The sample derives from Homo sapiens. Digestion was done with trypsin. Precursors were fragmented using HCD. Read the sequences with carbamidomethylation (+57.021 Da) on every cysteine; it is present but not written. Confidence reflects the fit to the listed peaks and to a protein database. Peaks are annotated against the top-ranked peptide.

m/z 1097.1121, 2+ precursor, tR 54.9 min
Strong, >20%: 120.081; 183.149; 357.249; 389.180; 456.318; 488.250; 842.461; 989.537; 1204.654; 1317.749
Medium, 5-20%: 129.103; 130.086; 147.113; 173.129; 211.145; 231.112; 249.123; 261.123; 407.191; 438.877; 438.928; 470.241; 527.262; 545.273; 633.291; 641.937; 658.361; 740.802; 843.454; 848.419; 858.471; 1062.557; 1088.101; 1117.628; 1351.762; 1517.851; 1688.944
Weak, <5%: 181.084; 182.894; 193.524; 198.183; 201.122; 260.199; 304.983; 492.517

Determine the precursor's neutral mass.
M = (m/z − 1.00728) × 2 = 2192.210 Da.

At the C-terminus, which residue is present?
Lysine, K.

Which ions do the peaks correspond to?
120.08 [immonium F], 129.10 [y1-H2O], 130.09 [y1-NH3], 147.11 [y1], 173.13 [int. TV-CO], 183.15 [int. PI-CO], 201.12 [int. TV], 211.15 [int. PI], 231.11 [int. FT-H2O], 249.12 [int. FT], 260.20 [y2], 357.25 [y3], 389.18 [b4-H2O], 407.19 [b4], 456.32 [y4], 488.25 [b5-H2O], 545.27 [b6-H2O], 658.36 [b7-H2O], 842.46 [y8], 858.47 [b9-H2O], 989.54 [y9], 1088.10 [precursor-H2O^2], 1117.63 [y10], 1204.65 [y11], 1317.75 [y12], 1351.76 [b13], 1517.85 [y14]

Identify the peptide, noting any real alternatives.
SAFTVGLTVLSKFPSSDVPIK (confident)

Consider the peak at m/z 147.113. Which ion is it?
m/z 147.113 is labelled y1, which refers to the last residue (K), charge 1+.

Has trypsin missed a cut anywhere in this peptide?
Cleavage did not occur after K12; the total is 1.